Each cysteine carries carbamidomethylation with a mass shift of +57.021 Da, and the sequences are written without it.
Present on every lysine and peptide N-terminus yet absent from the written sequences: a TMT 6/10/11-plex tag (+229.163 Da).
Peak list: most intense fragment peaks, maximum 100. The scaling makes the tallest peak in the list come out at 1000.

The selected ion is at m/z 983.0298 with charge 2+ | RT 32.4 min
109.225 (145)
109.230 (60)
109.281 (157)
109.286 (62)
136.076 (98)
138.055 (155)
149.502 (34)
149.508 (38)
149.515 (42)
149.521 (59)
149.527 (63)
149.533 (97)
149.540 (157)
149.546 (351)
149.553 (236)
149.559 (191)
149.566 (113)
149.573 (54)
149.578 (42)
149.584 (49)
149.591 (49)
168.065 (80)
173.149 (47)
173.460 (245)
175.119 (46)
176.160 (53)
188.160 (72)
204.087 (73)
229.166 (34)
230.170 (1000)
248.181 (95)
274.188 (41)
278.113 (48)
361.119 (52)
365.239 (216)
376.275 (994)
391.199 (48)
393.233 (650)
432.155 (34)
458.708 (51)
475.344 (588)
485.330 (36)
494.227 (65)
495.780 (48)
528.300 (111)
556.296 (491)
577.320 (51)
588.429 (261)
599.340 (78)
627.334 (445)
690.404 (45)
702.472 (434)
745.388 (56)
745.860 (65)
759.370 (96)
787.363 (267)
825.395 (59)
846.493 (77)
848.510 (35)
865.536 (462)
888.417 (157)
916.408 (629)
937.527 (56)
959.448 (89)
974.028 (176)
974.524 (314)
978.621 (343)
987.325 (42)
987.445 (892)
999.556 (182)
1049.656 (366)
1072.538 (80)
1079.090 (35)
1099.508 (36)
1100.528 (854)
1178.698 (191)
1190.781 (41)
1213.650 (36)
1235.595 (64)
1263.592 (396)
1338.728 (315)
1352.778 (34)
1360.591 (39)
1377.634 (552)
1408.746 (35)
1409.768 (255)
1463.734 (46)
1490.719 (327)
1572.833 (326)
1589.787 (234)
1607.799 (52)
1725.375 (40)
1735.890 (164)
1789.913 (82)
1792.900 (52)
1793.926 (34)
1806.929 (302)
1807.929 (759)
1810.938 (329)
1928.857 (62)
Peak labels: tag ion (230.170); y1 (376.275); b6 (987.445); b7 (1100.528); b1 (393.233); b5 (916.408); y2 (475.344); b9 (1377.634); b2 (556.296); y5 (865.536); b3 (627.334); y4 (702.472); b8 (1263.592); y7 (1049.656); y6 (978.621); b10 (1490.719); y11 (1572.833); y9 (1338.728); parent-NH3(2+) (974.524); b4 (787.363); y3 (588.429); y10 (1409.768); b11 (1589.787); a1 (365.239); y8 (1178.698); parent-H2O(2+) (974.028); a5 (888.417); a2 (528.300); Imm-Y (136.076); a4 (759.370); a6 (959.448); a7 (1072.538); a3 (599.340); a8 (1235.595); int(ACE) (361.119); int(LYN) (391.199); int(YN) (278.113); y5-NH3 (848.510); int(ACEA) (432.155)
Top candidate: YYACEALYNIVK - confident, 99%
Mods: only the fixed ones
Elemental formula: C86[13C]8H143N17[15N]2O24S
Theoretical neutral mass: 1964.0483 Da
Mass error: -1.7 ppm
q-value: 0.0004
Observed mass: 1964.045 Da

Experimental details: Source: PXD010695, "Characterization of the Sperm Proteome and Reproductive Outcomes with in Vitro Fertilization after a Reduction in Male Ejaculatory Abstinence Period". Source organism: Homo sapiens. Sample conditions: material: sperm from semen; clinical group: normal. The peptides come from proteins digested with trypsin. These are HCD spectra acquired on Orbitrap Fusion.